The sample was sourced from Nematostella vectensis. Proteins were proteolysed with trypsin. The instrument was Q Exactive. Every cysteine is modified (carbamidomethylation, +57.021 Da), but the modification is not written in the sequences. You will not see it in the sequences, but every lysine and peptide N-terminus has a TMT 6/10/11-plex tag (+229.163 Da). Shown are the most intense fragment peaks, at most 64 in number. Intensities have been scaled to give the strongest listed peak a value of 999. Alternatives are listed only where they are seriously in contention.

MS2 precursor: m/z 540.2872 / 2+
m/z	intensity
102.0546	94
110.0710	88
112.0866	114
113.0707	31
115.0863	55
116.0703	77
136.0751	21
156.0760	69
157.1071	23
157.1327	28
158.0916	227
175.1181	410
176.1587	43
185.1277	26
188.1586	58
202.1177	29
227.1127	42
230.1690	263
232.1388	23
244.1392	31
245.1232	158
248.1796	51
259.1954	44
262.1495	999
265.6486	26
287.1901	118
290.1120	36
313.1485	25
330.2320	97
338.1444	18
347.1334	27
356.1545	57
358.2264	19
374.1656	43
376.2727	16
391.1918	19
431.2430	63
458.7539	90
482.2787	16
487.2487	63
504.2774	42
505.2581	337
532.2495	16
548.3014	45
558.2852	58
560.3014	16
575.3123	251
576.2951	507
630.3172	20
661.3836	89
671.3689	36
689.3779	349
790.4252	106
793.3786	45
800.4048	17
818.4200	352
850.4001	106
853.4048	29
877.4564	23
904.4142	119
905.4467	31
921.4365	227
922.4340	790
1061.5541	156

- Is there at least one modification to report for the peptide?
  Yes. Mods: dioxidation on W2.

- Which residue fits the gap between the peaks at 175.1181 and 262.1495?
  They sit 87.0314 apart, and that matches serine (S) (residue mass 87.0320).

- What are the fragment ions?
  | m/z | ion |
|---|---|
| 175.1181 | y1 +R |
| 262.1495 | y2 +S |
| 391.1918 | y3 +E |
| 504.2774 | y4 +I |
| 575.3123 | y5 +A |
| 793.3786 | y6 +W[+31.9898] |
| 287.1901 | b1 +G |
| 505.2581 | b2 +W[+31.9898] |
| 576.2951 | b3 +A |
| 689.3779 | b4 +I |
| 818.4200 | b5 +E |
| 905.4467 | b6 +S |
| 157.1071 | y1-H2O |
| 158.0916 | y1-NH3 |
| 244.1392 | y2-H2O |
| 245.1232 | y2-NH3 |
| 374.1656 | y3-NH3 |
| 487.2487 | b2-H2O |
| 558.2852 | b3-H2O |
| 671.3689 | b4-H2O |
| 800.4048 | b5-H2O |
| 259.1954 | a1 |
| 548.3014 | a3 |
| 661.3836 | a4 |
| 790.4252 | a5 |
| 877.4564 | a6 |
| 157.1327 | internal AI-CO |
| 185.1277 | internal AI |
| 290.1120 | internal W[+31.9898]A |
| 102.0546 | imm(E) |
| 112.0866 | imm(R-NH3) |
| 230.1690 | tag ion |

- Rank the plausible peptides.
  GW[+31.9898]AIESR
Match confidence: probable

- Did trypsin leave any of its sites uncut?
  Zero.

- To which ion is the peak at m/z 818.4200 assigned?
  The peak at m/z 818.4200 is b5: the first 5 residues (GWAIE), charge 1+.

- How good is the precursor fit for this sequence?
  The error is -1.1 ppm, given a calculated m/z of 540.2878.